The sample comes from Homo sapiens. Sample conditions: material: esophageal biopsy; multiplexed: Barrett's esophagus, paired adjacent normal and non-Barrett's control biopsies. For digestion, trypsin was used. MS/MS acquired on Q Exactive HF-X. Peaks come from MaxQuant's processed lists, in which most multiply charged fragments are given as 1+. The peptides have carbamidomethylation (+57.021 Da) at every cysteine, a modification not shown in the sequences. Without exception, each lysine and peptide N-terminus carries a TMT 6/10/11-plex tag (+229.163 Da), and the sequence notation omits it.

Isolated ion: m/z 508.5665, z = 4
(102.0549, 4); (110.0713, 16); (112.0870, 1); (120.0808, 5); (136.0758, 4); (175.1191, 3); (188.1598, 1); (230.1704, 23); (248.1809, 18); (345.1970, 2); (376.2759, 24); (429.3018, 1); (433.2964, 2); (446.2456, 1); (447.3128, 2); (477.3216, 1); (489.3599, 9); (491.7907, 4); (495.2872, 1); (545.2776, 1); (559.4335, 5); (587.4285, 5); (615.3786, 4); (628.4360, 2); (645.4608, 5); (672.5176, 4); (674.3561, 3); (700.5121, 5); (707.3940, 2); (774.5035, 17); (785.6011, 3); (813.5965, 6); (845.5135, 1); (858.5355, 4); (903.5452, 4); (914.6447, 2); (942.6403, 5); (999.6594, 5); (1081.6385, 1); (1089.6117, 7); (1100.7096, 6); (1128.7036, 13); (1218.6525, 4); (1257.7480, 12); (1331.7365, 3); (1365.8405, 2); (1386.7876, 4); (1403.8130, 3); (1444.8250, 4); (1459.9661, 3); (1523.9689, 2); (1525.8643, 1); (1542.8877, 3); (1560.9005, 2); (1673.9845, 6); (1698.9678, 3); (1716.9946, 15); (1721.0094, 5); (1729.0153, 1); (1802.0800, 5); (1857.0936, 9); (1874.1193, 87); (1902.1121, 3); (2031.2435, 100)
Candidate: KLLEGEEERLK
Reliability: 0.99
Also possible: none found
Error: +1.2 ppm
Bond coverage: 10 of 10
Neutral mass: 2030.237 Da
Stretches of unproven order: none
Fragment matches: precursor (2031.2435), y1 (376.2759), cleaved tag (230.1704), y4 (774.5035), b6 (1128.7036), b7 (1257.7480), y2 (489.3599), y7 (1089.6117), b3 (813.5965), a6 (1100.7096), b4 (942.6403), y3 (645.4608), b2 (700.5121), b1 (587.4285), b5 (999.6594), a1 (559.4335), y5 (903.5452), y10 (1444.8250), y8 (1218.6525), a2 (672.5176), b8 (1386.7876), immonium E (102.0549), y9 (1331.7365), b9 (1542.8877), a3 (785.6011), a4 (914.6447), y3-NH3 (628.4360), b9-NH3 (1525.8643), immonium R-NH3 (112.0870)